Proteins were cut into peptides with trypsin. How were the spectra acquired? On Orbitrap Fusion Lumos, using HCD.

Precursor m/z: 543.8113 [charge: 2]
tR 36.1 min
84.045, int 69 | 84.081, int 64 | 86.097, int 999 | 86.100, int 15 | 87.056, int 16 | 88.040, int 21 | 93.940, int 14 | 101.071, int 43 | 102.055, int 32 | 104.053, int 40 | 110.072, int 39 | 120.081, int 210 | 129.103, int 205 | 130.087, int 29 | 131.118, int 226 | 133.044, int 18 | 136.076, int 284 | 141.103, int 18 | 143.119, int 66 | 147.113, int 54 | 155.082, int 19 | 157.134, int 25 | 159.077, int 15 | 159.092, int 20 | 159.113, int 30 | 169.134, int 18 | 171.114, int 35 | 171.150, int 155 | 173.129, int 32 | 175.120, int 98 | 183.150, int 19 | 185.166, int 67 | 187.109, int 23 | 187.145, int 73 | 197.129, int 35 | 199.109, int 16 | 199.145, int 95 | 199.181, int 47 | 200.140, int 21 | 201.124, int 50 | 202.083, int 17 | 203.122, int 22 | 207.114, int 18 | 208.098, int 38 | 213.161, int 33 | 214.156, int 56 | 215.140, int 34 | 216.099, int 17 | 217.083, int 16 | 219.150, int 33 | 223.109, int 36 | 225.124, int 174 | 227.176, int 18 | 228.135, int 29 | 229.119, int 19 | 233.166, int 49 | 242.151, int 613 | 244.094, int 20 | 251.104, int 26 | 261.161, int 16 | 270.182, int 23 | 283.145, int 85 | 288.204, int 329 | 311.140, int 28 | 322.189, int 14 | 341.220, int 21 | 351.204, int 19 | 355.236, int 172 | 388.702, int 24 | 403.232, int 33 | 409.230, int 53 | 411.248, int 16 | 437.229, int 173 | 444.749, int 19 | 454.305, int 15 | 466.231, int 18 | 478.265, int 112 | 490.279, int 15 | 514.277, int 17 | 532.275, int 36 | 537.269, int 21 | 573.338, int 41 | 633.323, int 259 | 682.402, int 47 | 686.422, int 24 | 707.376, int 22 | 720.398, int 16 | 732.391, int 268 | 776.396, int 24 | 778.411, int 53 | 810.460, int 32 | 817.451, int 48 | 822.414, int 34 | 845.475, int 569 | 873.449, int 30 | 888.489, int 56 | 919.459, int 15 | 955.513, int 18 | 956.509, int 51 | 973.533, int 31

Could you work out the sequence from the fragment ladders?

For precursor m/z 543.8113 and charge 2+: neutral mass 1085.608 Da.

The y-ion series, read from the C-terminus, with a start of 19.018 (water plus a proton):
y1 175.120: +156.102 = R
y2 288.204: +113.084 = L/I
y3 403.232: +115.028 = D
y4 532.275: +129.043 = E
y5 633.323: +101.048 = T
y6 732.391: +99.068 = V
y7 845.475: +113.084 = L/I
y8 973.533: +128.058 = Q
Difference between MH+ and the last y ion: 113.08 = L/I

The b ions, taken from the N-terminus, build up from a proton (1.007):
b2 242.151: +241.144 = a gap consistent with L/I + Q
b3 355.236: +113.085 = L/I
b4 454.305: +99.069 = V

The peptide comes out as IQLVTEDIR, calculated mass 1085.608 Da. Note that the steps do not separate L from I.

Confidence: 0.99
Explained peaks: immonium E-H2O 84.045, immonium L/I 86.097, immonium D 88.040, immonium Q 101.071, immonium E 102.055, int. VT-CO 173.129, y1+ 175.120, int. LV-CO 185.166, int. VT 201.124, int. LV 213.161, a2+ 214.156, b2-NH3+ 225.124, int. DI 229.119, b2+ 242.151, y2+ 288.204, int. QLV 341.220, b3+ 355.236, y3+ 403.232, b4+ 454.305, y8-H2O++ 478.265, y4+ 532.275, y5+ 633.323, y6+ 732.391, y7+ 845.475, y8-NH3+ 956.509, y8+ 973.533